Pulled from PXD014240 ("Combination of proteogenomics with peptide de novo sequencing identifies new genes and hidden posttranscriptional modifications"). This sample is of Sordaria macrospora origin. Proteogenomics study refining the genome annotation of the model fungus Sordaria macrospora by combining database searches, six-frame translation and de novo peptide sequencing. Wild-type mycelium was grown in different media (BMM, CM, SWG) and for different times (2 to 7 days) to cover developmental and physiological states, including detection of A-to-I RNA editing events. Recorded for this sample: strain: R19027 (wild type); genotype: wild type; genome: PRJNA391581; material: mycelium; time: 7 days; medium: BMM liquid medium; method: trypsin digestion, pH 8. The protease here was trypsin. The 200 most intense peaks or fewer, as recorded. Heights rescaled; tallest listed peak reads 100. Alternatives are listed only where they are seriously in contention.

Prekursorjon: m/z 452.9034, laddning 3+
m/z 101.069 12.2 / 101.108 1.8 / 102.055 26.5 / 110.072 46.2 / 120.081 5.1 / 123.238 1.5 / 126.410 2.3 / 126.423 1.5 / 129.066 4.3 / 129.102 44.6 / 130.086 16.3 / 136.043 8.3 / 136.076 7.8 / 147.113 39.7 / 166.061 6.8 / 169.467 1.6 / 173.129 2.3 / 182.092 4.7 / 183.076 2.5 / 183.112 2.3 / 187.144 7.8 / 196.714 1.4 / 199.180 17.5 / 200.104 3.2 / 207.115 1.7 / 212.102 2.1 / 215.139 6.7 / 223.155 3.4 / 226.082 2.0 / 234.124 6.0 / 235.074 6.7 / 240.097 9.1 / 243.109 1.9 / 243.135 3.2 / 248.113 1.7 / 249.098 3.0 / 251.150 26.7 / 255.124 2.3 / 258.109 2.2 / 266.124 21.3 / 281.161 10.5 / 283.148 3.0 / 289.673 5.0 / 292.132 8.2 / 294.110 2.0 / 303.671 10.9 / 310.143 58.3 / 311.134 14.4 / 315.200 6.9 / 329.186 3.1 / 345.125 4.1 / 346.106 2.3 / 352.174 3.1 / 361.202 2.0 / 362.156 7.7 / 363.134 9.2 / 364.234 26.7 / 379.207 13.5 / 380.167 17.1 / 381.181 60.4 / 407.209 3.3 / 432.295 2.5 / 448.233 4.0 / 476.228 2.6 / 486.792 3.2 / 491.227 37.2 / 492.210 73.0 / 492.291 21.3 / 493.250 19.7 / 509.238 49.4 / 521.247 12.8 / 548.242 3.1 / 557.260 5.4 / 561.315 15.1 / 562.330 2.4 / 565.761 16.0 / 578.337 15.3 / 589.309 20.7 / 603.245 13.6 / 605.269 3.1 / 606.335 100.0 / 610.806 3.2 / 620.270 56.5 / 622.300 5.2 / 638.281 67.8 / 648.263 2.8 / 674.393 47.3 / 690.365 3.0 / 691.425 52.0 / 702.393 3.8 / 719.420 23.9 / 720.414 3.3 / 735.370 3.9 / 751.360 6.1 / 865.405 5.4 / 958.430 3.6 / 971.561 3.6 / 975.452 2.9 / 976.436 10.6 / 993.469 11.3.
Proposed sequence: IIHQNLEQAM[+31.9898]K
How sure: very likely, 90%
Mods: dioxidation on M10
Elemental formula: C57H97N17O19S
Calculated monoisotopic mass: 1355.6867 Da
Precursor mass error: +1.2 ppm
Cleavages seen: 10 of 10
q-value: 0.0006
Precursor neutral mass: 1355.688 Da
Order not shown by the fragments: none
Peak annotations:
- Imm-Q, 101.069
- Imm-K, 101.108
- Imm-E, 102.055
- Imm-H, 110.072
- y1-H2O, 129.102
- y1-NH3, 130.086
- y1, 147.113
- a2, 199.180
- QA internal, 200.104
- LE-CO internal, 215.139
- IH-CO internal, 223.155
- AM[+31.9898] internal, 235.074
- EQ-H2O internal, 240.097
- QN internal, 243.109
- LE internal, 243.135
- IH internal, 251.150
- y4++, 255.124
- EQ internal, 258.109
- HQ internal, 266.124
- y2-H2O, 292.132
- b5++, 303.671
- y2, 310.143
- y5-NH3++, 311.134
- QAM[+31.9898] internal, 363.134
- b3, 364.234
- IHQ internal, 379.207
- HQN internal, 380.167
- y3, 381.181
- y4-H2O, 491.227
- y4-NH3, 492.210
- b4, 492.291
- IHQN internal, 493.250
- y4, 509.238
- y9-NH3++, 557.260
- y9++, 565.761
- a5, 578.337
- b5-NH3, 589.309
- b5, 606.335
- y5-H2O, 620.270
- y10++, 622.300
- y5, 638.281
- a6, 691.425
- b6-NH3, 702.393
- b6, 719.420
- y6, 751.360
- y7, 865.405
- y8-H2O, 975.452
- y8-NH3, 976.436
- y8, 993.469